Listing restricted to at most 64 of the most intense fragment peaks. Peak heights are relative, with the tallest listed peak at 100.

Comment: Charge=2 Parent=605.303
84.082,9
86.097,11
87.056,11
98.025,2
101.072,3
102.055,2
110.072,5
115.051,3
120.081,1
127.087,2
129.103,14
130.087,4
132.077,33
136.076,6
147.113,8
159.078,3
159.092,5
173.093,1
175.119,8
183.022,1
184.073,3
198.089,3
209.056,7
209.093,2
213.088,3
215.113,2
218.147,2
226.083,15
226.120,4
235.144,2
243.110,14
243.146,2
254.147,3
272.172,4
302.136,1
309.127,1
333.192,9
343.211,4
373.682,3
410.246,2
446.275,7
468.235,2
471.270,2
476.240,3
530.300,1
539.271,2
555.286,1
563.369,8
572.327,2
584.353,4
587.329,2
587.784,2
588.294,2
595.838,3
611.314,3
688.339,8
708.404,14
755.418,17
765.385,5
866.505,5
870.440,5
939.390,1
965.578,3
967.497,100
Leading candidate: NQPDGNLQAPR
Conf.: very high
Elemental formula: C49H80N18O18
Monoisotopic mass: 1208.5898 Da
Matched intensity: 49%
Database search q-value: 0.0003
Observed mass: 1208.591 Da
Fragment annotation: y(1) +R at 175.119, y(2) +P at 272.172, y(3) +A at 343.211, y(4) +Q at 471.270, y(5) +L at 584.353, y(7) +GN at 755.418, y(8) +D at 870.440, y(9) +P at 967.497, b(2) +NQ at 243.110, y(10)-H2O 2+ at 539.271, b(2)-NH3 at 226.083, a(1) at 87.056, a(2) at 215.113, int PD at 213.088, int QP at 226.120, imm. L/I at 86.097, imm. Q at 101.072

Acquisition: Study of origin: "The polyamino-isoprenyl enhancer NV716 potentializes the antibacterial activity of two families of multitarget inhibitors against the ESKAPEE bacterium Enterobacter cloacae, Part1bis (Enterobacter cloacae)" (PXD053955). The sample derives from Enterobacter cloacae. The sample: strain: ATCC 23355; material: cell lysate; extract: streptavidin enrichment of click-labelled proteins. The sample was digested using trypsin. Instrument: Q Exactive Plus. Fragment m/z values are singly charged equivalents where a charge could be assigned, and as recorded otherwise.